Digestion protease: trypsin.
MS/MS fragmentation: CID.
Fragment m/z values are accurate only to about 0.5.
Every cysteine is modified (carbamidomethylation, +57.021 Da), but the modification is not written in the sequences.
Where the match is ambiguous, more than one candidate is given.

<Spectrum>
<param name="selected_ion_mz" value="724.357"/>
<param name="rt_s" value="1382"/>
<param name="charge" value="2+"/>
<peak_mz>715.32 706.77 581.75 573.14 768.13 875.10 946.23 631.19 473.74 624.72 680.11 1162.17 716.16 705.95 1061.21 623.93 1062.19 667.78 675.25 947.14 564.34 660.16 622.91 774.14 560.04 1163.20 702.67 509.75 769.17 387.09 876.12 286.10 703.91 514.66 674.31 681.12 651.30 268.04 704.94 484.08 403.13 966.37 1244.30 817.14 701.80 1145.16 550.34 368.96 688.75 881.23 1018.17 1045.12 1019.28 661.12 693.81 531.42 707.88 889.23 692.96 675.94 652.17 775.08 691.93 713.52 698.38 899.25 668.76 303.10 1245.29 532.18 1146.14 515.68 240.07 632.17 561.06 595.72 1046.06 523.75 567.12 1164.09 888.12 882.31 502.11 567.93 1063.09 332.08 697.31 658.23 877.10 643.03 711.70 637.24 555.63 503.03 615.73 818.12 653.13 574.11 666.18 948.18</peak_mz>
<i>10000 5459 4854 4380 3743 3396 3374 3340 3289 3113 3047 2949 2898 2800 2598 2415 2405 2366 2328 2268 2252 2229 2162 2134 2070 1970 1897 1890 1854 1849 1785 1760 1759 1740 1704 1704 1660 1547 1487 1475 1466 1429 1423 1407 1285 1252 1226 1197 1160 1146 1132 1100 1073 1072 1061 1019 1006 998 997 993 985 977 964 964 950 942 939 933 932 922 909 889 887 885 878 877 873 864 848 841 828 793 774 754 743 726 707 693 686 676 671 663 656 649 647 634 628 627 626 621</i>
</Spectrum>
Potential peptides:
1. (+42.01)-GSVTDATNQEAGKK (99%)
PTMs: acetylation on the N-terminus; Chemical formula: C58H98N18O25; Explained intensity: 40%; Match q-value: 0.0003
Labelled peaks: 332.08 is y3, 403.13 is y4, 660.16 is y6, 774.14 is y7, 875.10 is y8, 946.23 is y9, 473.74 is y9 2+, 1061.21 is y10, 1162.17 is y11, 581.75 is y11 2+, 631.19 is y12 2+, 286.10 is b3, 387.09 is b4, 502.11 is b5, 573.14 is b6, 1045.12 is b10, 643.03 is y6-NH3, 268.04 is b3-H2O, 368.96 is b4-H2O, 484.08 is b5-H2O, 715.32 is precursor-H2O 2+, 574.11 is b6 M+1, 661.12 is y6 M+1, 775.08 is y7 M+1, 876.12 is y8 M+1, 947.14 is y9 M+1, 1046.06 is b10 M+1, 1163.20 is y11 M+1